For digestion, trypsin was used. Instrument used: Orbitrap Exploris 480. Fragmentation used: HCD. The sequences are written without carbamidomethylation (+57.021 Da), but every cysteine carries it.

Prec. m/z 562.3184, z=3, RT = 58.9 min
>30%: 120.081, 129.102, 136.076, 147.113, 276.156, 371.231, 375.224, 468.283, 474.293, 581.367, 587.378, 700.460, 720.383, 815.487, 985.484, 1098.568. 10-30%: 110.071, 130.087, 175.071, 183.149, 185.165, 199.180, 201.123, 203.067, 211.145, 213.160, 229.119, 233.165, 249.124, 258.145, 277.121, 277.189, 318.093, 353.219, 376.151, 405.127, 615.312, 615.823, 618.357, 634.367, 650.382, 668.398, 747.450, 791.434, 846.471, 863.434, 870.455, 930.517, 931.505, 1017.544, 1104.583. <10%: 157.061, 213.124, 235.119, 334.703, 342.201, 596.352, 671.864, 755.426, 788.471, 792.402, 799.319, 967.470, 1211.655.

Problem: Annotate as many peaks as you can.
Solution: y_1 147.113, y_2 276.156, y_3 375.224, y_4 474.293, y_5 587.378, y_6 700.460, y_7 815.487, y_8 930.517, y_9 1017.544, y_10 1104.583, b_3 371.231, b_4 468.283, b_5 581.367, b_6 668.398, b_6 2+ 334.703, b_7 755.426, b_8 870.455, b_9 985.484, b_10 1098.568, b_11 1211.655, y_1-H2O 129.102, y_1-NH3 130.087, y_2-H2O 258.145, b_3-H2O 353.219, b_6-H2O 650.382, b_9-H2O 967.470, int(SS-H2O) 157.061, int(SS) 175.071, int(PI-CO) 183.149, int(LV-CO) 185.165, int(IS) 201.123, int(SD) 203.067, int(PI) 211.145, int(LV) 213.160, int(DL) 229.119, int(SDD) 318.093, int(DLL) 342.201, int(SSDD) 405.127

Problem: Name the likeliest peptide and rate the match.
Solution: KLEPISSDDLLVVEK
Probability: 99%
Also possible: n/a

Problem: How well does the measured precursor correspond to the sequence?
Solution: Theoretical m/z = 562.3171, thus error = +2.3 ppm.